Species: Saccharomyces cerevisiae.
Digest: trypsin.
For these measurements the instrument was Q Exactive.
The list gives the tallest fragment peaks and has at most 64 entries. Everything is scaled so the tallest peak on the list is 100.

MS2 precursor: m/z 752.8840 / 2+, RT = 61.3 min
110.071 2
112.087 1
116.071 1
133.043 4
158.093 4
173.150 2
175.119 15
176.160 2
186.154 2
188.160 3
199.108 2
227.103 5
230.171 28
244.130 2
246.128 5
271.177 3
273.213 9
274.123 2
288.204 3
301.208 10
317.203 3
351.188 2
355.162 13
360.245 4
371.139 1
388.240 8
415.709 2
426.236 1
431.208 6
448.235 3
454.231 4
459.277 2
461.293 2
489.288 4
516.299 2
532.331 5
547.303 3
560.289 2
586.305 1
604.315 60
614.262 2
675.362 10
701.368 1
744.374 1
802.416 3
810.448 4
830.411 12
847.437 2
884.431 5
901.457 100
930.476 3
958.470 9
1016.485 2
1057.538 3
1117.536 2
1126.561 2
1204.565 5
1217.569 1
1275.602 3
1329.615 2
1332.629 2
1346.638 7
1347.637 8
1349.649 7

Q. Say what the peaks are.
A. 175.119 y(1), 288.204 y(2), 448.235 y(3), 547.303 y(4), 675.362 y(5), 901.457 y(7), 1016.485 y(8), 1117.536 y(9), 1204.565 y(10), 301.208 b(1), 388.240 b(2), 489.288 b(3), 604.315 b(4), 701.368 b(5), 830.411 b(6), 958.470 b(7), 1057.538 b(8), 1217.569 b(9), 158.093 y(1)-NH3, 271.177 y(2)-NH3, 431.208 y(3)-NH3, 884.431 y(7)-NH3, 586.305 b(4)-H2O, 273.213 a(1), 360.245 a(2), 461.293 a(3), 802.416 a(6), 930.476 a(7), 744.374 precursor-NH3²⁺, 199.108 internal PE-CO, 227.103 internal PE, 246.128 internal C(+57.02)I-CO, 274.123 internal C(+57.02)I, 355.162 internal PEQ, 454.231 internal PEQV, 614.262 internal PEQVC(+57.02), 112.087 Imm-R-NH3, 133.043 Imm-C(cam), 230.171 whole tag

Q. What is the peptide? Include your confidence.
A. (+229.16)-ASTDPEQVC(+57.02)IR
Match probability: 99%
Alternative assignments: none